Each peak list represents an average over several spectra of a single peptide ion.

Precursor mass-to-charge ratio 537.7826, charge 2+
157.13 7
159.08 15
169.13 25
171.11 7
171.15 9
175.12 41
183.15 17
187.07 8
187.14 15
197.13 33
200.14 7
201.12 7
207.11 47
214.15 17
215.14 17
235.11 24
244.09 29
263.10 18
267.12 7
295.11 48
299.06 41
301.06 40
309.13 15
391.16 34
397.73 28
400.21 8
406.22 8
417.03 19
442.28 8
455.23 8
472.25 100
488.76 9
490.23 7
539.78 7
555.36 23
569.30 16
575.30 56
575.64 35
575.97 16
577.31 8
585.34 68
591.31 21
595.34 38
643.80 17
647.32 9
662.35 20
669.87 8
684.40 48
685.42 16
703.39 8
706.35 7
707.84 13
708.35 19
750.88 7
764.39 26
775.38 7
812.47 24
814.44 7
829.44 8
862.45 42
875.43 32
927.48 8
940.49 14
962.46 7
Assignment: FDQVLPAER
Est. probability: 99%
Molecular formula: C48H75N13O15
Matched peaks: 175.12 (y1); 472.25 (y4); 585.34 (y5); 684.40 (y6); 812.47 (y7); 927.48 (y8); 263.10 (b2); 391.16 (b3); 490.23 (b4); 455.23 (y4-NH3); 397.73 (y7-H2O++); 235.11 (a2); 685.42 (y6 M+1)

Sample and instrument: organism=Escherichia coli. Fragmentation | HCD.